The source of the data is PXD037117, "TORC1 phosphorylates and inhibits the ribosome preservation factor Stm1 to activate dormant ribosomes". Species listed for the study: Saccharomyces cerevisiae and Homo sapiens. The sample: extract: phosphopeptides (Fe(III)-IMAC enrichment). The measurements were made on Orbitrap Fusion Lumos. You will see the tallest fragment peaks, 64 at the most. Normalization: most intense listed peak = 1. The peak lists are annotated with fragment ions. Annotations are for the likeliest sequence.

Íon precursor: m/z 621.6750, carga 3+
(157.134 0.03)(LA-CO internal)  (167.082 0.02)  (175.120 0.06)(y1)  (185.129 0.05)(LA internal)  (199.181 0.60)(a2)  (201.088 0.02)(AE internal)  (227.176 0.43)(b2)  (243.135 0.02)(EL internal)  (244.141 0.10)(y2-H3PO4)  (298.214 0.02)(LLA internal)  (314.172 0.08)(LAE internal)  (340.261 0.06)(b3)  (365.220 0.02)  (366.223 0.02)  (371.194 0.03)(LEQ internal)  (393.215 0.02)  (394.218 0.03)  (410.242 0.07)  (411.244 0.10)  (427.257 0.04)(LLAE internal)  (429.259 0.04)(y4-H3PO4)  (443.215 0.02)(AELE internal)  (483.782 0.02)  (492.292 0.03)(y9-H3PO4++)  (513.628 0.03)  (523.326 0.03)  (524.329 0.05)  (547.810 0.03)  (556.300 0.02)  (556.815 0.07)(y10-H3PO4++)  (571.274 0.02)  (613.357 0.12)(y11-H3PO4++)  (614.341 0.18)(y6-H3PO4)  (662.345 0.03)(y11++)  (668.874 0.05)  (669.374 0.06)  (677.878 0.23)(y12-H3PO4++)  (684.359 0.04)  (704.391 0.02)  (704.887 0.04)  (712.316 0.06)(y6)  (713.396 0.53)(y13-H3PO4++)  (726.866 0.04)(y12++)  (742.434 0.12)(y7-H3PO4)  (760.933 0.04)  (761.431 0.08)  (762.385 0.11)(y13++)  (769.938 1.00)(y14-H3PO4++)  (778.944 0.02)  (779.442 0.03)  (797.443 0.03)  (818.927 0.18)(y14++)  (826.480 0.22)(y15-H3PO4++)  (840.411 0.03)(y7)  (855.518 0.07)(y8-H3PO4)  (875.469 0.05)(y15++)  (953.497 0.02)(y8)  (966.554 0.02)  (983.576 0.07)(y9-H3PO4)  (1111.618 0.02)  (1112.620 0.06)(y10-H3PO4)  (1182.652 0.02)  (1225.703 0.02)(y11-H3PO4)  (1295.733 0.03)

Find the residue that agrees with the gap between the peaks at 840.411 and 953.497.
Gap: 113.086 | Match: leucine or isoleucine (L/I) | Residue mass: 113.084

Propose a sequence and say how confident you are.
ILLAELEQLKGQGKS(ph)R
P(correct): 0.99

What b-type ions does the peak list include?
b2 and b3.

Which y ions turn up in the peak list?
y1, y6, y7, y8, y11, y12, y13, y14 and y15.